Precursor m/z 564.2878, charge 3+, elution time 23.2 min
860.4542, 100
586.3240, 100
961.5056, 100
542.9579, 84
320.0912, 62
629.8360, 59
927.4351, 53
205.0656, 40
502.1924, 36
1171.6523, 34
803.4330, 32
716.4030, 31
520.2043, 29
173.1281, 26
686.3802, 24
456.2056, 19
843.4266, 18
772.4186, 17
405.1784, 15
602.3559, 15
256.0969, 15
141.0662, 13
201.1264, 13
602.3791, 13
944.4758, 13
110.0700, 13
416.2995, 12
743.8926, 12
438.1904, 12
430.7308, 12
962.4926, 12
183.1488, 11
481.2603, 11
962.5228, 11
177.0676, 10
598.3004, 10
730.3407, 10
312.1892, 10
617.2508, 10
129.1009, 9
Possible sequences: {"M(+15.99)GDISPLTGSNGEIRK": "very strong"}
Modifications: oxidation on M1; Calculated monoisotopic mass: 1689.8356 Da; Matched intensity: 74%; Backbone bonds with an ion: 12 of 15; Residues whose order the peaks leave open: G12-E13, I14-K16
Annotation:
- 129.1009: y1-H2O
- 141.0662: b2-CH4SO
- 177.0676: a2
- 205.0656: b2
- 312.1892: int. PLT
- 320.0912: b3
- 416.2995: y3
- 430.7308: y8++
- 456.2056: b5-CH4SO
- 481.2603: y9++
- 502.1924: b5-H2O
- 520.2043: b5
- 586.3240: y11++
- 602.3559: y5
- 617.2508: b6
- 629.8360: y12++
- 686.3802: y13++
- 716.4030: y6
- 730.3407: b7
- 743.8926: y14++
- 772.4186: y15++
- 803.4330: y7
- 843.4266: y8-NH3
- 860.4542: y8
- 944.4758: y9-NH3
- 961.5056: y9
- 1171.6523: y11

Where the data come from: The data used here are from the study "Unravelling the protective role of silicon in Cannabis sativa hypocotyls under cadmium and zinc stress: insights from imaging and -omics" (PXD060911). Species: Cannabis sativa. The sample: material: hypocotyl; treatment: cadmium + silicon. Peptides were generated by digestion with trypsin. Fragmentation by CID; spectra measured on TripleTOF 6600.